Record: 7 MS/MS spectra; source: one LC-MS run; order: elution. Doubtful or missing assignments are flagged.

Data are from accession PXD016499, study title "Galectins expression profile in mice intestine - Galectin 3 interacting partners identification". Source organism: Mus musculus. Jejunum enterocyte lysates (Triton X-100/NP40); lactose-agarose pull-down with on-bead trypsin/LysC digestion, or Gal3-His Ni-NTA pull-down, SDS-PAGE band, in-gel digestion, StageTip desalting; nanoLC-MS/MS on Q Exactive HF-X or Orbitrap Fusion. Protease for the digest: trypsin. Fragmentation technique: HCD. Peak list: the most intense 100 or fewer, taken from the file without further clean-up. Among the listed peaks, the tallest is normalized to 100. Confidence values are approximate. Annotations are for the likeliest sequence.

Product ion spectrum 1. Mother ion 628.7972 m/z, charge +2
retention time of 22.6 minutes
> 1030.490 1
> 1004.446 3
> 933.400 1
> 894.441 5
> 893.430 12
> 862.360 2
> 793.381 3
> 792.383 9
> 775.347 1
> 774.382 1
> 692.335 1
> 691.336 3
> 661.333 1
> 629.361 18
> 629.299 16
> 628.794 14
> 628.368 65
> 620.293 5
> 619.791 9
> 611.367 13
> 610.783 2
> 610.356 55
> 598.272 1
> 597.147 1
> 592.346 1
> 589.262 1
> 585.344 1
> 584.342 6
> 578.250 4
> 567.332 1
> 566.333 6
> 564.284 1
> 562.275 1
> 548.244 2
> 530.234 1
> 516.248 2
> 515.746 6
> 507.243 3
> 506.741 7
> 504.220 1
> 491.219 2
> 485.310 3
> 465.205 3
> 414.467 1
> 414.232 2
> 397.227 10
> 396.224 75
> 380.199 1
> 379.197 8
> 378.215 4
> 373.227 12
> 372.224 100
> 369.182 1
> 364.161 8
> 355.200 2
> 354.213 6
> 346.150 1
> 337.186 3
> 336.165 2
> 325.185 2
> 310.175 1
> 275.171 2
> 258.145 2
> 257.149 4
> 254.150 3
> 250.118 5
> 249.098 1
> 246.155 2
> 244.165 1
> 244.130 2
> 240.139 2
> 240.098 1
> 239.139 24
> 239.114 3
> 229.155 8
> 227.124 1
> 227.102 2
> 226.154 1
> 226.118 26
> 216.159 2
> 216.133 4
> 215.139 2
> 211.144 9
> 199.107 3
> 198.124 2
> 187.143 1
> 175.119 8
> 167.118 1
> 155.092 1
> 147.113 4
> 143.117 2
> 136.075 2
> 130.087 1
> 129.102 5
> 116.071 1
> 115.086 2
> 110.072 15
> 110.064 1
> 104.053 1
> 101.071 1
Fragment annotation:
175.119  y1
491.219  y4
578.250  y5
691.336  y6
792.383  y7
893.430  y8
1030.490  y9
515.746  y9++
227.102  b2
364.161  b3
465.205  b4
506.741  y9-H2O++
346.150  b3-H2O
548.244  b5-H2O
661.333  b6-H2O
199.107  a2
336.165  a3
619.791  p-H2O++
628.794  p++
110.072  immonium H
507.243  y9-H2O++ 13C
516.248  y9++ 13C
620.293  p-H2O++ 13C
629.299  p++ 13C
692.335  y6 13C
793.381  y7 13C
Interpretation: [Delta:H(2)C(2)]-EAHTTISSNDR
P(correct): 65%
Measured neutral mass: 1255.580 Da

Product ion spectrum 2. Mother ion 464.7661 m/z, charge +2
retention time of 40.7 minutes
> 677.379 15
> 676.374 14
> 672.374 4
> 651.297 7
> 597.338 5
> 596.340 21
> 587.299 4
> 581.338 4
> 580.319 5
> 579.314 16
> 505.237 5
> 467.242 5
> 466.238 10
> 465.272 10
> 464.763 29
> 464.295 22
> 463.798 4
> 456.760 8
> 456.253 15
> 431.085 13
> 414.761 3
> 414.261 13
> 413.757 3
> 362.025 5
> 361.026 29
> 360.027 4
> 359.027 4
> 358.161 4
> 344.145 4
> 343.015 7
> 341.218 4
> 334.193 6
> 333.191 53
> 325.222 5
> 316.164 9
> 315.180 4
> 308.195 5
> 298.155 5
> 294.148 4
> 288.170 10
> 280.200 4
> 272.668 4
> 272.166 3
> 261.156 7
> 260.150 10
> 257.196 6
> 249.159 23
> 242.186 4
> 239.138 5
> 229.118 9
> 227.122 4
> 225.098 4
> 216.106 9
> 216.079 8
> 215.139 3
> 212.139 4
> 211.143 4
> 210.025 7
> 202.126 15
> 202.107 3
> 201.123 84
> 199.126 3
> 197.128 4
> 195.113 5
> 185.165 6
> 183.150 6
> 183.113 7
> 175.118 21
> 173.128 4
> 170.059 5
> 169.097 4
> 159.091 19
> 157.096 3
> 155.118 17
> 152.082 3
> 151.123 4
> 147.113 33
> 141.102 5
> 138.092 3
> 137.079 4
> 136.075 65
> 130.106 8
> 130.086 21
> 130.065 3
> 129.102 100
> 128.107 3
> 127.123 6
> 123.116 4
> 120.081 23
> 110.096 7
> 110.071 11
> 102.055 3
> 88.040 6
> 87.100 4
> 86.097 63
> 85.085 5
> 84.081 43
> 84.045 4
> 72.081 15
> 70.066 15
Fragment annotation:
147.113  y1
333.191  y2
505.237  y4
155.118  b1
212.139  b2
325.222  b3
596.340  b6
129.102  y1-H2O
130.086  y1-NH3
315.180  y2-H2O
316.164  y2-NH3
294.148  y5-NH3++
195.113  b2-NH3
308.195  b3-NH3
579.314  b6-NH3
127.123  a1
456.253  p-NH3++
464.763  p++
72.081  immonium V
84.081  immonium K-NH3
86.097  immonium L/I
88.040  immonium D
159.091  immonium W
85.085  immonium K-NH3 13C
87.100  immonium L/I 13C
130.106  y1-H2O 13C
334.193  y2 13C
580.319  b6-NH3 13C
597.338  b6 13C
Interpretation: [Delta:H(2)C(2)]-KGIVGDWK
P(correct): 90%
Error: -0.2 ppm
Share of listed intensity explained: 45%
Measured neutral mass: 927.518 Da

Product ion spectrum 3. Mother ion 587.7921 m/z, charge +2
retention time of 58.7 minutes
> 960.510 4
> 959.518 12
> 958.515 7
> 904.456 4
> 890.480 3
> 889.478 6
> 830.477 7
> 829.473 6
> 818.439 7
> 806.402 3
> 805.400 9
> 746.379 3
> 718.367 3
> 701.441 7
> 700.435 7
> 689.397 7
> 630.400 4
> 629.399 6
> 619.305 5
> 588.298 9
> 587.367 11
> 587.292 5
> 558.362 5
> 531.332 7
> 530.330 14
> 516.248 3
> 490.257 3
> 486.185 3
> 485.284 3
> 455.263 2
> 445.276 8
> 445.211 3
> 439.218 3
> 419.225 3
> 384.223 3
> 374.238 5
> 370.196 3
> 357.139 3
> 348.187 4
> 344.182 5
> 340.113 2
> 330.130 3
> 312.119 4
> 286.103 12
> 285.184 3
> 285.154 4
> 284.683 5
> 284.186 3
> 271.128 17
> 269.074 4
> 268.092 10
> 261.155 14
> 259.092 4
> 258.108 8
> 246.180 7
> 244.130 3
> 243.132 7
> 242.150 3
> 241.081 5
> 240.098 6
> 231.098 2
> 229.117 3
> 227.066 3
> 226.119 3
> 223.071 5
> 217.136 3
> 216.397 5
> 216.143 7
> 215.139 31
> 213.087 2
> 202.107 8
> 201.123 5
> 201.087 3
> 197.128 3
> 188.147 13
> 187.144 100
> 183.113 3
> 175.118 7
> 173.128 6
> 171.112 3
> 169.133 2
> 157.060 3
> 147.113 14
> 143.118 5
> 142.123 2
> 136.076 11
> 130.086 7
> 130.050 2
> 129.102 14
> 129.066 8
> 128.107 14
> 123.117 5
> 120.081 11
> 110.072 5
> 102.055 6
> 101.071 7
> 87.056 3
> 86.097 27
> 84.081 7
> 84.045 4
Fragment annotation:
147.113  y1
261.155  y2
374.238  y3
445.276  y4
558.362  y5
689.397  y6
818.439  y7
889.478  y8
157.060  b1
286.103  b2
357.139  b3
486.185  b4
129.102  y1-H2O
130.086  y1-NH3
244.130  y2-NH3
268.092  b2-H2O
269.074  b2-NH3
340.113  b3-NH3
129.066  a1
258.108  a2
312.119  internal EAE-H2O
330.130  internal EAE
445.211  internal AEML
84.045  immonium E-H2O
84.081  immonium K-NH3
86.097  immonium L/I
87.056  immonium N
102.055  immonium E
890.480  y8 13C
Interpretation: [Acetyl]-NEAEMLAINK
P(correct): 85%
Error: -0.3 ppm
Share of listed intensity explained: 28%
Protein match: Pyrethroid hydrolase Ces2e (Ces2e, Q8BK48)
Measured neutral mass: 1173.570 Da

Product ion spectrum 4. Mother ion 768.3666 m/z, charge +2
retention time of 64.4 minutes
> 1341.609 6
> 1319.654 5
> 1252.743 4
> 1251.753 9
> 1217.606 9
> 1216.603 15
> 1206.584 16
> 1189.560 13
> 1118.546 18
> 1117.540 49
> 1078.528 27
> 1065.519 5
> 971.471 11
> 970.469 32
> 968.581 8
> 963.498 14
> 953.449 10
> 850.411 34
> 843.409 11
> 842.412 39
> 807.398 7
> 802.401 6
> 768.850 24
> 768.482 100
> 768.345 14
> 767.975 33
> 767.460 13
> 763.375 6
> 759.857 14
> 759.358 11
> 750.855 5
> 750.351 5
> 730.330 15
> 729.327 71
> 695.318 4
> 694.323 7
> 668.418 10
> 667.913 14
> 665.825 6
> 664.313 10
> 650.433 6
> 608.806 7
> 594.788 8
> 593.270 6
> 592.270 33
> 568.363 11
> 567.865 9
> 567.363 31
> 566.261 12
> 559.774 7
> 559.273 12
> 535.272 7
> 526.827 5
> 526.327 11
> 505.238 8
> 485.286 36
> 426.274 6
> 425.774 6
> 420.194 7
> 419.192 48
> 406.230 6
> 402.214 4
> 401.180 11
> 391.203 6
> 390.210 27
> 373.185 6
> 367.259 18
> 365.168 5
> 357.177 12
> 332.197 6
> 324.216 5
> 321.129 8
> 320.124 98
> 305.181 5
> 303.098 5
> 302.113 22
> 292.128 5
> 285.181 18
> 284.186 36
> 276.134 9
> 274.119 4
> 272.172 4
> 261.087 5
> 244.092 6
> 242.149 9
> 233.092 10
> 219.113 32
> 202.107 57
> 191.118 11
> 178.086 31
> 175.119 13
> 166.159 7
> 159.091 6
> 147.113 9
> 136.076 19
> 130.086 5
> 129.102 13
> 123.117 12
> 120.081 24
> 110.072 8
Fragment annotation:
175.119  y1
390.210  y3
505.238  y4
592.270  y5
729.327  y6
365.168  y6++
842.412  y7
970.469  y8
1117.540  y9
559.273  y9++
1216.603  y10
608.806  y10++
665.825  y11++
320.124  b2
419.192  b3
566.261  b4
694.323  b5
807.398  b6
373.185  y3-NH3
953.449  y8-NH3
302.113  b2-H2O
303.098  b2-NH3
401.180  b3-H2O
178.086  a1
292.128  a2
759.358  p-H2O++
759.857  p-NH3++
242.149  internal QI
276.134  internal FQ
110.072  immonium H
120.081  immonium F
136.076  immonium Y
321.129  b2 13C
420.194  b3 13C
559.774  y9++ 13C
593.270  y5 13C
730.330  y6 13C
843.409  y7 13C
971.471  y8 13C
1118.546  y9 13C
1217.606  y10 13C
Interpretation: [Acetyl]-YNVFQIHSDSQR
P(correct): 70%
Measured neutral mass: 1534.719 Da

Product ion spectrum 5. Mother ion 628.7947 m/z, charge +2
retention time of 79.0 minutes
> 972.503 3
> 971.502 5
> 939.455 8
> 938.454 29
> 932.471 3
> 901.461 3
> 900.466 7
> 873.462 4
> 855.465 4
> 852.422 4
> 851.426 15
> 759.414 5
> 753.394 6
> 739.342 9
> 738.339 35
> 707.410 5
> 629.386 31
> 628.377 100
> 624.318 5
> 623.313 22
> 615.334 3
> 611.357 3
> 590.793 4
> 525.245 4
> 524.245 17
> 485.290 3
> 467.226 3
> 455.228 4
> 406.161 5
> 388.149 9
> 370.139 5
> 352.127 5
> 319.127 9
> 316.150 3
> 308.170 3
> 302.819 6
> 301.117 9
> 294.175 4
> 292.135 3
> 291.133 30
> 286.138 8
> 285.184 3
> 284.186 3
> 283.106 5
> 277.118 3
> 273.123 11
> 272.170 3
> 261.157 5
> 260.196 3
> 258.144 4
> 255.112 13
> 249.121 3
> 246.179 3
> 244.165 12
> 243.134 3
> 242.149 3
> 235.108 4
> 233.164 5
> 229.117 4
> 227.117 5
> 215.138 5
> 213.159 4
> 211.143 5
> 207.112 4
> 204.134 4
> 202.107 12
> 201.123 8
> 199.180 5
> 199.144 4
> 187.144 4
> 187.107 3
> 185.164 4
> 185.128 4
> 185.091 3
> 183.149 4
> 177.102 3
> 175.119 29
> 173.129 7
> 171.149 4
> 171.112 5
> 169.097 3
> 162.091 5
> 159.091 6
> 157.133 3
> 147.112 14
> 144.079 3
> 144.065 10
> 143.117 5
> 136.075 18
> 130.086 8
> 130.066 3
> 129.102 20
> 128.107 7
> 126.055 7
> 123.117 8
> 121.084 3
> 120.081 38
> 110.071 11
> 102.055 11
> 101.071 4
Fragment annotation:
175.119  y1
467.226  y3
524.245  y4
623.313  y5
738.339  y6
851.426  y7
938.454  y8
319.127  b2
406.161  b3
301.117  b2-H2O
388.149  b3-H2O
144.065  a1
291.133  a2
173.129  internal SI-CO
201.123  internal SI
207.112  internal FS-CO
229.117  internal ID
235.108  internal FS
316.150  internal SID
102.055  immonium E
120.081  immonium F
136.075  immonium Y
121.084  immonium F 13C
292.135  a2 13C
525.245  y4 13C
624.318  y5 13C
739.342  y6 13C
852.422  y7 13C
939.455  y8 13C
Interpretation: [Acetyl]-EFSIDVGYER
P(correct): 80%
Measured neutral mass: 1255.575 Da

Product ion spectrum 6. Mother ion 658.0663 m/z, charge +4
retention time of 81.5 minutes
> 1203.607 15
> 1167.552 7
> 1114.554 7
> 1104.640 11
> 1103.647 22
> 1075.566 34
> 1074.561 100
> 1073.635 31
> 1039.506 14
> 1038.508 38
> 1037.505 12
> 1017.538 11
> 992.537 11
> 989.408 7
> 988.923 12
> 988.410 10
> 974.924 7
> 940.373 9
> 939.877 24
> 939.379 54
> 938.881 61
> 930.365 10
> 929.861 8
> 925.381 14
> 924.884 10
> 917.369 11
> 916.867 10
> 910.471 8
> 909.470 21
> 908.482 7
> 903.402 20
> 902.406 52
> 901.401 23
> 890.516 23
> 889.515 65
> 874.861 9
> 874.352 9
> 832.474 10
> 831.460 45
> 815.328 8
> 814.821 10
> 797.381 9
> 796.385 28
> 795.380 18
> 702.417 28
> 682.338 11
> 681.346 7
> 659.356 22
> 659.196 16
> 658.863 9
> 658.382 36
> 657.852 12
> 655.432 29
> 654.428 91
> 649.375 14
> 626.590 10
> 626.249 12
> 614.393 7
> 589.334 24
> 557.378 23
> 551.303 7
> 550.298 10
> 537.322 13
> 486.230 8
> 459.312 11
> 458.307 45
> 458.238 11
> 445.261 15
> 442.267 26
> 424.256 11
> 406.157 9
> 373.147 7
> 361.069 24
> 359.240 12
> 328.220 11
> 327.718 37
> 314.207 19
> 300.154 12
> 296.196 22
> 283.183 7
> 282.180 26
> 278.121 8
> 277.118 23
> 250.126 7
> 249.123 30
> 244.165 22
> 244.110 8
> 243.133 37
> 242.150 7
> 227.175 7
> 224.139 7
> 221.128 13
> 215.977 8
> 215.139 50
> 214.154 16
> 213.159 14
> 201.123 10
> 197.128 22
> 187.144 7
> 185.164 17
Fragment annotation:
359.240  y3
458.307  y4
557.378  y5
654.428  y6
327.718  y6++
249.123  b2
874.352  b16++
938.881  b17++
988.410  b18++
221.128  a2
296.196  internal VPV
300.154  internal GLE
250.126  b2 13C
328.220  y6++ 13C
459.312  y4 13C
655.432  y6 13C
874.861  b16++ 13C
939.379  b17++ 13C
939.877  b17++ 13C2
940.373  b17++ 13C3
Interpretation: TFSHELSDFGLESTTGEVPVVAIR + a calcium ion in place of two protons (+37.947 Da) (site open)
P(correct): 40%
Measured neutral mass: 2628.236 Da

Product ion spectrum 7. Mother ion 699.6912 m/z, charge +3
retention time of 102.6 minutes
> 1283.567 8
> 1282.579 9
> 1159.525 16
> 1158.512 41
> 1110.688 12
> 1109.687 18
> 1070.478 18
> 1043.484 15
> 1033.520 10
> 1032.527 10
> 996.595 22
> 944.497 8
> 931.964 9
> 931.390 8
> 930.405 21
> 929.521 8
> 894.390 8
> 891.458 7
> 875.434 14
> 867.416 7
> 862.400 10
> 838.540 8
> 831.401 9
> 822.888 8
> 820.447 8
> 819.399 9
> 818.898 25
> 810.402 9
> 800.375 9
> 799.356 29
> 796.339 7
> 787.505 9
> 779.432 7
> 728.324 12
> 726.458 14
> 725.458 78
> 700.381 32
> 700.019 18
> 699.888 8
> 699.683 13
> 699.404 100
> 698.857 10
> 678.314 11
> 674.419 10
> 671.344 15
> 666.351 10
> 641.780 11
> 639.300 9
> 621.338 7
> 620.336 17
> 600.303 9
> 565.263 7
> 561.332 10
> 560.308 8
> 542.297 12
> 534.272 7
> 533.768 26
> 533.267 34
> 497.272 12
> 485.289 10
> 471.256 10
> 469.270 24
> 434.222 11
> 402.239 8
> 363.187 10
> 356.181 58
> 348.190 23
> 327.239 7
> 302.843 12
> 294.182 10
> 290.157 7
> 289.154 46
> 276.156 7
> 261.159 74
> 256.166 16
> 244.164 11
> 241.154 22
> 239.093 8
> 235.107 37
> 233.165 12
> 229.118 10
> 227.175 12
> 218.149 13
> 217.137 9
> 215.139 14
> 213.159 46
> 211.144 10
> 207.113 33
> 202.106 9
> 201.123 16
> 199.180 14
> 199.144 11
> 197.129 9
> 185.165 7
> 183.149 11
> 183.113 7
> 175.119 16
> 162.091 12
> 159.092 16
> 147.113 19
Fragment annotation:
147.113  y1
218.149  y2
620.336  y6
820.447  y8
1032.527  y10
1282.579  y12
641.780  y12++
818.898  y16++
875.434  y17++
931.964  y18++
235.107  b2
348.190  b3
201.123  y2-NH3
207.113  a2
699.683  p+++
621.338  y6 13C
700.019  p+++ 13C
819.399  y16++ 13C
Interpretation: SFLIGVVVPDPDSLPSFAAK + a calcium ion in place of two protons (+37.947 Da) (site open)
P(correct): 40%
Measured neutral mass: 2096.052 Da